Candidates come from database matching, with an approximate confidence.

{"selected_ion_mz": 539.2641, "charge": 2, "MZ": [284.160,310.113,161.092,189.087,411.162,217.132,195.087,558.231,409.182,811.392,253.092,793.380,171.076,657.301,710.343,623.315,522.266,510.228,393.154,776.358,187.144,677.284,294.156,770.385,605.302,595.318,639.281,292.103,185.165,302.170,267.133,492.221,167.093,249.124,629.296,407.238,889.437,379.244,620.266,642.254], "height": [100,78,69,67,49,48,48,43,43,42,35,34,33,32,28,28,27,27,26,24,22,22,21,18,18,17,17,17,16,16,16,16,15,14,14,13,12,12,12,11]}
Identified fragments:
161.09	a2
167.09	internal-GH-CO
171.08	b2-H2O
189.09	b2
195.09	internal-GH
249.12	y2-H2O
253.09	internal-HD
267.13	y2
284.16	b3-H2O
294.16	internal-VGH
302.17	b3
310.11	internal-GHD
407.24	internal-LVGH
409.18	internal-VGHD
411.16	internal-GHDT
595.32	b6
620.27	y5
677.28	y6
710.34	b7
776.36	y7
793.38	b8-H2O
811.39	b8
889.44	y8
Possible identities:
  STLVGHDTFT (prob. 0.99)
PTMs: none
Chemical formula: C47H72N12O17
Calculated monoisotopic mass: 1076.5138 Da
Bonds covered: 7 of 9
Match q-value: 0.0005
From protein: Streptavidin (P22629)
Position in protein: 146-155
Taxon: Streptomyces avidinii

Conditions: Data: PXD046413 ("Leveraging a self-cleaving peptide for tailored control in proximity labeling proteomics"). Derived from Homo sapiens. Recorded for this sample: material: cells; extract: streptavidin pull-down of biotinylated proteins. The digest was prepared with trypsin. The spectra were recorded on Q Exactive HF. The software merged each recognised isotope cluster into one peak at charge 1.